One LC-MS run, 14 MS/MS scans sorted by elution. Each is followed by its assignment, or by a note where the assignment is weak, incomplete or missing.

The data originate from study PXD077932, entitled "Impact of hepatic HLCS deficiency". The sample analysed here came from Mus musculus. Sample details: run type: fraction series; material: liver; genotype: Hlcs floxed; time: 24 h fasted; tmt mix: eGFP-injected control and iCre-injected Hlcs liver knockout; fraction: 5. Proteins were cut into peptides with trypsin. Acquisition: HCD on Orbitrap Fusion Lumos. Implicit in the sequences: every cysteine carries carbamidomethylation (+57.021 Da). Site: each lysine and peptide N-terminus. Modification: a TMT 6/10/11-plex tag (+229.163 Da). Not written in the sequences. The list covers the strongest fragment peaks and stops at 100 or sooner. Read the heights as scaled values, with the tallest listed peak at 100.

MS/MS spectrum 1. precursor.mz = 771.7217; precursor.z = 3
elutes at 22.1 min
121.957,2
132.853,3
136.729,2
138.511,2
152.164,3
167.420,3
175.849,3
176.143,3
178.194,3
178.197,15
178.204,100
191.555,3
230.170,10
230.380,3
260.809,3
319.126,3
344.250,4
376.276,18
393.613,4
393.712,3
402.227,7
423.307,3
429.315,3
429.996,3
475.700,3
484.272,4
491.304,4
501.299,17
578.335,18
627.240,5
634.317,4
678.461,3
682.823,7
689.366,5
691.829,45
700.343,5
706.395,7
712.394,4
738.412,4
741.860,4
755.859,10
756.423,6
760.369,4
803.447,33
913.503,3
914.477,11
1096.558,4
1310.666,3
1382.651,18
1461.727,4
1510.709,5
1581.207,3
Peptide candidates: {"RDPGTPENGNDQPQSDK": "99%"}
Mass error: +1.5 ppm | Intensity explained: 55% | Neutral mass: 2312.143 Da
Annotated peaks:
691.829  b11^2+
803.447  y5
376.276  y1
578.335  y3
1382.651  b11
501.299  b2
914.477  y6-NH3
230.170  whole tag
755.859  b12^2+
402.227  y5^2+
706.395  y4
682.823  b11-H2O^2+
756.423  b5
1510.709  b12
627.240  int(PENGND)
689.366  y4-NH3
1096.558  b8
491.304  y2
738.412  b5-H2O
634.317  b10^2+
484.272  b2-NH3
393.712  y5-NH3^2+
913.503  y6-H2O

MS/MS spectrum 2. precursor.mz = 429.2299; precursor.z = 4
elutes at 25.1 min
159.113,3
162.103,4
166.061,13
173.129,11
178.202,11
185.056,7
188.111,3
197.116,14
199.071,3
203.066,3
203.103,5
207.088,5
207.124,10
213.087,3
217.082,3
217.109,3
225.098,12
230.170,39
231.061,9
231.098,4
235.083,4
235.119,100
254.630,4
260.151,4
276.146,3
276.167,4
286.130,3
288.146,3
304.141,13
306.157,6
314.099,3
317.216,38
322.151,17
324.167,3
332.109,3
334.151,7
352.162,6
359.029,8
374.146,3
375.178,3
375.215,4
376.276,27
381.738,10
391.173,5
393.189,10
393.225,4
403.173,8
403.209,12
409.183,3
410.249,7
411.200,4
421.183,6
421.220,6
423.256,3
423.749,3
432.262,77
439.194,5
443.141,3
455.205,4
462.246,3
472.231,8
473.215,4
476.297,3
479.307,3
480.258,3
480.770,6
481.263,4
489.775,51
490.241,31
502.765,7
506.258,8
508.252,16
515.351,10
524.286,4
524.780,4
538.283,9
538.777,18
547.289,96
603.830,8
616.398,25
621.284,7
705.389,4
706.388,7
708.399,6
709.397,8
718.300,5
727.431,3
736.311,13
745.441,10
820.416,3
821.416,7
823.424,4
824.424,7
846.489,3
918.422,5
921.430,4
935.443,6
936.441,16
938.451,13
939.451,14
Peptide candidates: unassigned
Neutral mass: 1712.890 Da

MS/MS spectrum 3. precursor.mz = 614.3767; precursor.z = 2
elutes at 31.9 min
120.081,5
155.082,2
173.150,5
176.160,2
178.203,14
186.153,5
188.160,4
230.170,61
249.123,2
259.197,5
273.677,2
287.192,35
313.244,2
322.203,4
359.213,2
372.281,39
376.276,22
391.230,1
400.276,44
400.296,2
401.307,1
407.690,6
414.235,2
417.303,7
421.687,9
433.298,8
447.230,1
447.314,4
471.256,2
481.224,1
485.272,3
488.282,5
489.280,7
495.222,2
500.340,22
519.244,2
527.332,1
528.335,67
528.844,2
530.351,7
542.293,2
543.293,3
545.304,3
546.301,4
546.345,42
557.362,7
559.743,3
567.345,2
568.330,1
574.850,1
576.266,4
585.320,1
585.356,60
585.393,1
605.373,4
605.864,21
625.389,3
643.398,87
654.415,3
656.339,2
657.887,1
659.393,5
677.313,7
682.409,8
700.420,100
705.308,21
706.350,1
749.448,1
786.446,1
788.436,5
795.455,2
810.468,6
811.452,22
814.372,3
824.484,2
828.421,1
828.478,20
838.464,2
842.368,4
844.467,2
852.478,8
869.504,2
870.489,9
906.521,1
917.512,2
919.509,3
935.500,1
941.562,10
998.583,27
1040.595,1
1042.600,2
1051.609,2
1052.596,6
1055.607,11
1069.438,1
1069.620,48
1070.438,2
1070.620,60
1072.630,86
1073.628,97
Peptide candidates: {"GLPSGGPGK": "45%"}
Neutral mass: 1226.739 Da
Annotated peaks:
230.170  whole tag
400.276  b2
372.281  a2
287.192  b1
376.276  y1
811.452  y7-NH3
605.864  precursor-NH3^2+
828.478  y7
941.562  y8
433.298  y2
852.478  b8
530.351  y3
810.468  y7-H2O
259.197  a1
605.373  precursor-H2O^2+
824.484  a8
795.455  b7

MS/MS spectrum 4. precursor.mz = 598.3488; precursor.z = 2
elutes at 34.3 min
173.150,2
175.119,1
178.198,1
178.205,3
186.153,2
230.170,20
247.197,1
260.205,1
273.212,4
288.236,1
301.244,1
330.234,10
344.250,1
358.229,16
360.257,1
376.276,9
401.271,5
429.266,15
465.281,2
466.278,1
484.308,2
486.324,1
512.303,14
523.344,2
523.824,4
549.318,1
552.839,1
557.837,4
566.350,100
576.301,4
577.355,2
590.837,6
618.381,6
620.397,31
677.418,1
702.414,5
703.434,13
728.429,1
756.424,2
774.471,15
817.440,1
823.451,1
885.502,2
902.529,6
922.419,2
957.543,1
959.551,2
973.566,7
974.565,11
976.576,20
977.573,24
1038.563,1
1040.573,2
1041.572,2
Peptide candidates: no reliable match
Neutral mass: 1194.683 Da

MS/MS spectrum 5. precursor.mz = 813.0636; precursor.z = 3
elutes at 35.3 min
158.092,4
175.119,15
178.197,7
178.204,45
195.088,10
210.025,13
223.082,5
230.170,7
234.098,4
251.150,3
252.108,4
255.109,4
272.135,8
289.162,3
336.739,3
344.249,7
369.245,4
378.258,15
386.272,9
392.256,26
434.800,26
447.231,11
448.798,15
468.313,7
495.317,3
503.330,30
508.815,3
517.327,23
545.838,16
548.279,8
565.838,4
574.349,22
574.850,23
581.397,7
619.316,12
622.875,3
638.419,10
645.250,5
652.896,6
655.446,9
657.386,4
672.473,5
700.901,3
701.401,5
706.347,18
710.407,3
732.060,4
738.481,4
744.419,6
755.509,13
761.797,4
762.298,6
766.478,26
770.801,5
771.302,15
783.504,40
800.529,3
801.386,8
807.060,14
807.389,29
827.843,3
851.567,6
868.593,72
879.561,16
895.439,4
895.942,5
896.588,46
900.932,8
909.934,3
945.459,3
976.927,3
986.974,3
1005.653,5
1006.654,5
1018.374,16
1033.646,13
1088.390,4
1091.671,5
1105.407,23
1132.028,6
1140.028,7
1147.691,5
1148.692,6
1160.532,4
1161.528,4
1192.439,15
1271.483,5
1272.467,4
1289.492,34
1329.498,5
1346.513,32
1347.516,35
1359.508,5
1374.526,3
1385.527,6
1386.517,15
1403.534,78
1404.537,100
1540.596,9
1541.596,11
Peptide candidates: unidentified
Neutral mass: 2436.169 Da

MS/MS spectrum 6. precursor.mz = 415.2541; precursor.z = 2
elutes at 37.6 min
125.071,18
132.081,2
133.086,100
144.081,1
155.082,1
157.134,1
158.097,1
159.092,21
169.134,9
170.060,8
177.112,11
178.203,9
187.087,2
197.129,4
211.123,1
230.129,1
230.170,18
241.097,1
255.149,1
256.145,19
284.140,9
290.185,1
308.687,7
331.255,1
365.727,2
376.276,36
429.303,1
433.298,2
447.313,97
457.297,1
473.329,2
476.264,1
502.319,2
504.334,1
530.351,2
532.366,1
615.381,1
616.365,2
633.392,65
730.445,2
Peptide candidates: no confident match
Neutral mass: 828.494 Da

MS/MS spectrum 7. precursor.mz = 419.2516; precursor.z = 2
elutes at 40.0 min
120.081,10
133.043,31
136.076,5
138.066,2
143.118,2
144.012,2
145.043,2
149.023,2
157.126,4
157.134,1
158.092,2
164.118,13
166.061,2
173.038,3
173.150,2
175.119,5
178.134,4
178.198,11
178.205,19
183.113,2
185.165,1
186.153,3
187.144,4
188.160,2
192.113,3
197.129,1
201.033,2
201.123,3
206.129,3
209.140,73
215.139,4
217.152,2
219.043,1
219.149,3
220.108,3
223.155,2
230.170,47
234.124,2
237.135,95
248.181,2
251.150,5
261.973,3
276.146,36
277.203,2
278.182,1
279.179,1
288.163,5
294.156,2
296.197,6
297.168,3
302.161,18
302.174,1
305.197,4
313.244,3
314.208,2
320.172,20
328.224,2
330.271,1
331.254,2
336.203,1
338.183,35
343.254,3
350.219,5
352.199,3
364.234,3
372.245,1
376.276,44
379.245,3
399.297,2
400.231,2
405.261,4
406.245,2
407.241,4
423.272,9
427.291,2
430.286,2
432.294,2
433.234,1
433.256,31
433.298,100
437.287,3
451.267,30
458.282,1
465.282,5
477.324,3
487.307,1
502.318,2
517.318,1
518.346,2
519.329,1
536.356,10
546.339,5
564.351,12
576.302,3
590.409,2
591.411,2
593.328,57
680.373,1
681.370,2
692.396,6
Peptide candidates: unknown
Neutral mass: 836.489 Da

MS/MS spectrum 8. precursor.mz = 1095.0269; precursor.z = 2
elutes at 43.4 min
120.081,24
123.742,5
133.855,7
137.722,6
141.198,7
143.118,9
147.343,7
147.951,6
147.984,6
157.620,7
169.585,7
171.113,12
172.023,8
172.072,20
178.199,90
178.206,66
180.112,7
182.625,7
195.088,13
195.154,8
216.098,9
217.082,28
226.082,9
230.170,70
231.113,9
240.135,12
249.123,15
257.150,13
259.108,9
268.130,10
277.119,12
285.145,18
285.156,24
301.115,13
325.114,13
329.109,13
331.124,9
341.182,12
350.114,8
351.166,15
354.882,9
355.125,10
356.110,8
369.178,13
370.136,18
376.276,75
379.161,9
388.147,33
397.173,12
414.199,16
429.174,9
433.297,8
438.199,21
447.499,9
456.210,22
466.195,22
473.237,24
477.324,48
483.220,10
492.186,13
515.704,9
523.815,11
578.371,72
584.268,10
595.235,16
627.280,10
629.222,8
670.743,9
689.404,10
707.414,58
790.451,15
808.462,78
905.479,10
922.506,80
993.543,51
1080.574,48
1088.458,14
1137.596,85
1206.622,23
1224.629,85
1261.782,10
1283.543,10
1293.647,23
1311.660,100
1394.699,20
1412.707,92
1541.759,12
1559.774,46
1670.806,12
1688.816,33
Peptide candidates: no confident match
Neutral mass: 2188.039 Da

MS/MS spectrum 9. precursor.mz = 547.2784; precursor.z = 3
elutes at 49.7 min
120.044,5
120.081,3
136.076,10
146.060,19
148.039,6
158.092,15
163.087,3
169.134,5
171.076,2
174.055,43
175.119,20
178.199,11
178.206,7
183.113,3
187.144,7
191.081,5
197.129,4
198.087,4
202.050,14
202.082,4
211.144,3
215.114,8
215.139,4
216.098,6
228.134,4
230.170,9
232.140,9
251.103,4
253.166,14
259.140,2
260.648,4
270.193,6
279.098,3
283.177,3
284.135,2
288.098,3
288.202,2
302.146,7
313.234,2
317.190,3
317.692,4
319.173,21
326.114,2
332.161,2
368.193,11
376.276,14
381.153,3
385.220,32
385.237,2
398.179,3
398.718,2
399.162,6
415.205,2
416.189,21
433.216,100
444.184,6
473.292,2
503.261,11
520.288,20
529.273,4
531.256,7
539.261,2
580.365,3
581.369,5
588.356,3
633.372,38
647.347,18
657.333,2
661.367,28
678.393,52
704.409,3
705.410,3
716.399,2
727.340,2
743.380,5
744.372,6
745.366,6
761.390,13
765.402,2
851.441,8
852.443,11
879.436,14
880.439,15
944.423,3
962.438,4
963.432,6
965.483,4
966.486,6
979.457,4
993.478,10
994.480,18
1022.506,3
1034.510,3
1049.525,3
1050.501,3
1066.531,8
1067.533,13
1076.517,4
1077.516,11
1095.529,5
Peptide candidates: no peptide assigned
Neutral mass: 1638.813 Da

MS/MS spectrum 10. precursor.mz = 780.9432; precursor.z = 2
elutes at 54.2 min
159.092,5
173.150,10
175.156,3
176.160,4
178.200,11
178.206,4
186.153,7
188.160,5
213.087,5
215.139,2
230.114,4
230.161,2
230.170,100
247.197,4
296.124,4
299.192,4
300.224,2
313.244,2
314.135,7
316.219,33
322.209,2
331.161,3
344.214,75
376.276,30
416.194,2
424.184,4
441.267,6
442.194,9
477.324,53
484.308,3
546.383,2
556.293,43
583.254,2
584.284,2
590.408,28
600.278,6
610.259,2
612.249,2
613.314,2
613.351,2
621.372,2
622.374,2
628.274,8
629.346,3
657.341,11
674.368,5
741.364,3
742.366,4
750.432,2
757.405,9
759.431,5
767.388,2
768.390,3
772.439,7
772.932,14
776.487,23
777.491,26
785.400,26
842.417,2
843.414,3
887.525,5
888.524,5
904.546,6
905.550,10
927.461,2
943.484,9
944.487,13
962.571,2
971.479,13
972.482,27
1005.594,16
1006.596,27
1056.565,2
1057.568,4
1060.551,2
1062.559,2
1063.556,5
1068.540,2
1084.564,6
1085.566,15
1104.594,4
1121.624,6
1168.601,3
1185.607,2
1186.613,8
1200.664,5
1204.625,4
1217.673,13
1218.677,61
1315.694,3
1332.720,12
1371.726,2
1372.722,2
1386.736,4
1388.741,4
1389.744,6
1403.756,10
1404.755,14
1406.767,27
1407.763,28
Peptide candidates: unassigned
Neutral mass: 1559.872 Da

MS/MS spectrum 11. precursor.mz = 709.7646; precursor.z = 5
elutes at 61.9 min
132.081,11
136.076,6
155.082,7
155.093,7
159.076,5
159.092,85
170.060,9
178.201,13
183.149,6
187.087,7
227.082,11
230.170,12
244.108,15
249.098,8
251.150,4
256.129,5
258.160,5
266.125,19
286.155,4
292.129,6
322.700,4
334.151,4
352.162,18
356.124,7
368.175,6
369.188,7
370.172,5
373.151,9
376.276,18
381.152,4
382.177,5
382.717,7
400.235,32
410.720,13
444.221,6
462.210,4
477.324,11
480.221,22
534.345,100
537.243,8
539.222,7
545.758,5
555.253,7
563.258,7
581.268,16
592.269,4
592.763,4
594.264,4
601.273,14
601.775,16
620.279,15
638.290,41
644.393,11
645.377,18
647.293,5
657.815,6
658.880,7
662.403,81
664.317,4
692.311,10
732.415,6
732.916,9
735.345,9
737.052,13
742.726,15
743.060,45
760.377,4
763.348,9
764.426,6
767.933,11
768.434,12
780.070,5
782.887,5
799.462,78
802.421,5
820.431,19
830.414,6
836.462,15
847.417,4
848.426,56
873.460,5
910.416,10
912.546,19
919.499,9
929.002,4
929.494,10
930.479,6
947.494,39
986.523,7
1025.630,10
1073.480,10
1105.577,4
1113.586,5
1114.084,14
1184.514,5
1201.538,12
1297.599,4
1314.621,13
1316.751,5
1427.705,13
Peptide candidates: unassigned
Neutral mass: 3543.787 Da

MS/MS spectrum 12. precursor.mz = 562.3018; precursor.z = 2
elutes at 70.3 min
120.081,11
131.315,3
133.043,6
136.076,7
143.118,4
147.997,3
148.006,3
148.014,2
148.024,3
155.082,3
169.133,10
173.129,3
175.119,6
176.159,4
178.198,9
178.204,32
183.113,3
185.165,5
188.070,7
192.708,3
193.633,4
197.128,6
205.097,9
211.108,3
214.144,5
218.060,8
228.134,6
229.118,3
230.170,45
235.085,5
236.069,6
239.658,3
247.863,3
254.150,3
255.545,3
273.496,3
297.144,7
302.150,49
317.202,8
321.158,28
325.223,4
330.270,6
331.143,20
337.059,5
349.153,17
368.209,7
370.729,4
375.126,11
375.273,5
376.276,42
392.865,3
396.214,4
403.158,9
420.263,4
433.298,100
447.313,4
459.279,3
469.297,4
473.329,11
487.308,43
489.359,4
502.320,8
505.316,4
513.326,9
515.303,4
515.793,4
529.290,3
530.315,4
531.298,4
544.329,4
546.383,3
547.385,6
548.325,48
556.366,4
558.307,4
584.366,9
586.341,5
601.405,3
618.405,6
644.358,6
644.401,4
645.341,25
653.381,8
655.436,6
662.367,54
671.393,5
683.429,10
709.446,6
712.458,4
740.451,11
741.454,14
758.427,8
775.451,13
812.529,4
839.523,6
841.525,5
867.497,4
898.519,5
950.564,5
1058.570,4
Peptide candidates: no reliable match
Neutral mass: 1122.589 Da

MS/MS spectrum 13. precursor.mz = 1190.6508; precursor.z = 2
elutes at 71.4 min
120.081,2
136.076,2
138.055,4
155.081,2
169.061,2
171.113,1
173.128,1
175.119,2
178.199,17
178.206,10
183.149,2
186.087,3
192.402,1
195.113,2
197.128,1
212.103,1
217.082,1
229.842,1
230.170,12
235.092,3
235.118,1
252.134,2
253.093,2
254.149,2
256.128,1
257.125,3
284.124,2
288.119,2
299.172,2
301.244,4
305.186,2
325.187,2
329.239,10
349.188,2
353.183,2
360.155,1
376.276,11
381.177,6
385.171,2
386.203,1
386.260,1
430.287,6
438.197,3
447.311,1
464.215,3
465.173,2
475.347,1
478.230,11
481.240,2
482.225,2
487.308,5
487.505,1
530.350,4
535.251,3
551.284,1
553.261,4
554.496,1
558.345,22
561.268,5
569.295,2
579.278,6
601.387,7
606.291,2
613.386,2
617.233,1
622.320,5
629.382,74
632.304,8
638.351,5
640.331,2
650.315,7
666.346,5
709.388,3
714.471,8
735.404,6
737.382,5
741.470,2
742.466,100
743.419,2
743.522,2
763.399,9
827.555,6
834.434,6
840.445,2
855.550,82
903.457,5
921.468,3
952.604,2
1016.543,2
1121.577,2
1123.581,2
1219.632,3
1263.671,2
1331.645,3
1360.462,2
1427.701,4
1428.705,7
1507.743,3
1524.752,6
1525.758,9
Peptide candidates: unknown
Neutral mass: 2379.287 Da

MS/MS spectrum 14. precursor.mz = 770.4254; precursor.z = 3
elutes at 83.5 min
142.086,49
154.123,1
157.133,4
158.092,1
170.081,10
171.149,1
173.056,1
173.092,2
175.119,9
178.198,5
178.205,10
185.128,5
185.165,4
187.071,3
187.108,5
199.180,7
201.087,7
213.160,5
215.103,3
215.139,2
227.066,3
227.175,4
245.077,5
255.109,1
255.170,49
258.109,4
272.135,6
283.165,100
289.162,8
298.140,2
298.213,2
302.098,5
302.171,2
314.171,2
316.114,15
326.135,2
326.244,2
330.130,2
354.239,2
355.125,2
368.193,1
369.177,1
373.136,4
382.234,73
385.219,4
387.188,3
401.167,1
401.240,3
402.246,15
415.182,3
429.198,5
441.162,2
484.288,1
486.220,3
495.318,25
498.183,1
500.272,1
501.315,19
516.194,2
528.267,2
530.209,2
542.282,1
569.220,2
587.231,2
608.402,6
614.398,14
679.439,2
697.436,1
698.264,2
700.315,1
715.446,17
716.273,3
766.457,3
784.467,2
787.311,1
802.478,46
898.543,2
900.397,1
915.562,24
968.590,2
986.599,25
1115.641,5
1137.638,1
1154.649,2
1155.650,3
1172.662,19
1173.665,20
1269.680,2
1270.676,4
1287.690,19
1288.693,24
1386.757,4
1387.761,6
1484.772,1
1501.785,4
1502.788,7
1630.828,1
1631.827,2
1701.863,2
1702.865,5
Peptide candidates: none found
Neutral mass: 2308.254 Da